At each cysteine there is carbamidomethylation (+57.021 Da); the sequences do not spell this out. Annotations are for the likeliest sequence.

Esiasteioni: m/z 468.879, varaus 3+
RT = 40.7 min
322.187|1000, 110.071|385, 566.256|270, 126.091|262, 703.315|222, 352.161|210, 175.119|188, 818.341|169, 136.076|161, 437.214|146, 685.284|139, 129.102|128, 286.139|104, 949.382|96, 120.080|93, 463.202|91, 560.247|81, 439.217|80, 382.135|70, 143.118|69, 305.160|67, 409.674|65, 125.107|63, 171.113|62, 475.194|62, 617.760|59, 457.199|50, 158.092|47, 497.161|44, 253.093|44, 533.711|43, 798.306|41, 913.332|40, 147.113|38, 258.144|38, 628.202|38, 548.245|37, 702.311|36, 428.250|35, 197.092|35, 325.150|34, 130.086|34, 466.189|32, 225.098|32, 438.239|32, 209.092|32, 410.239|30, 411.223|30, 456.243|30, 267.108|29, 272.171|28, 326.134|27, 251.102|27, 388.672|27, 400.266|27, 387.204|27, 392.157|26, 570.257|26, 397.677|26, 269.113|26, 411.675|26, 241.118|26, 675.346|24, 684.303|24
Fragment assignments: 110.071 = imm H; 120.080 = imm F; 143.118 = internal GL-CO; 158.092 = y1-NH3; 171.113 = internal GL; 175.119 = y1; 225.098 = internal DH-CO; 253.093 = internal DH; 267.108 = internal HE; 305.160 = y2-NH3; 322.187 = y2; 352.161 = y5(2+); 382.135 = internal DHE; 409.674 = y6(2+); 437.214 = y3; 463.202 = precursor-NH3(3+); 466.189 = y7-H2O(2+); 475.194 = y7(2+); 497.161 = internal DHED; 533.711 = b9-NH3(2+); 548.245 = y4-H2O; 560.247 = y9(2+); 566.256 = y4; 703.315 = y5; 818.341 = y6; 949.382 = y7
Plausible peptides:
1. [+43.0058]-KNGLMDHEDFR: 0.90
Calculated mass: 1403.6252 Da | Cleavages seen: 8 of 10 | Source protein: Alpha-actinin-2 (ACTN2, P35609) | Protein's organism: Homo sapiens | Precursor neutral mass: 1403.615 Da | Order not shown by the fragments: K1-N2, G3-L4

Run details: Sample species: Homo sapiens. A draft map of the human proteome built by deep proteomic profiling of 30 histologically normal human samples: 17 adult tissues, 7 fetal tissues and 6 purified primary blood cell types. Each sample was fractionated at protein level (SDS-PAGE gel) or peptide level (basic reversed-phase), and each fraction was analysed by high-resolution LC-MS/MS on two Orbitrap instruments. Sample details: clinical group: histologically normal; time: adult; material: heart; extract: SDS-PAGE gel protein fractionation; method: gel fractionation, LTQ Orbitrap Elite; fraction: 08. Proteins were cut into peptides with trypsin. Ion dissociation was performed by HCD.